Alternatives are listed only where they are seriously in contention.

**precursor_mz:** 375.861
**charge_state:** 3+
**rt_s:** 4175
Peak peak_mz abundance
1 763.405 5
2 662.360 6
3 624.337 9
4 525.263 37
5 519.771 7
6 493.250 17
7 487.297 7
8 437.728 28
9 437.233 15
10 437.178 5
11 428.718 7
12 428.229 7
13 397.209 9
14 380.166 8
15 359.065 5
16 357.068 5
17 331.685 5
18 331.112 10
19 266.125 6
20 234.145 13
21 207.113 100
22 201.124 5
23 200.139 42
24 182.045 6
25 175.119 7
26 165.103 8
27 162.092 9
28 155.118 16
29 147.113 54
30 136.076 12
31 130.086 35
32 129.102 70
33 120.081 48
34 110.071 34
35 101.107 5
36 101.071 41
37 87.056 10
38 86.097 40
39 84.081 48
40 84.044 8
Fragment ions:
84.044 Imm-Q-NH3
84.081 Imm-K-NH3
101.071 Imm-Q
101.107 Imm-K
110.071 Imm-H
120.081 Imm-F
129.102 y1-H2O
130.086 y1-NH3
136.076 Imm-Y
147.113 y1
207.113 a2
331.685 y5++
437.233 y7-H2O++
437.728 y7-NH3++
519.771 y8++
662.360 y5
763.405 y6
Peptide matches:
- SFQTHSYKK (very high, 98%)
Elemental formula: C51H76N14O15
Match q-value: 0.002
Source protein: Polyphosphate kinase (ppk, O25654)
Position in protein: 271-279

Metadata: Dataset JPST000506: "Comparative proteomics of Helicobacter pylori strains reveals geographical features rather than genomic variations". The digesting enzyme was trypsin.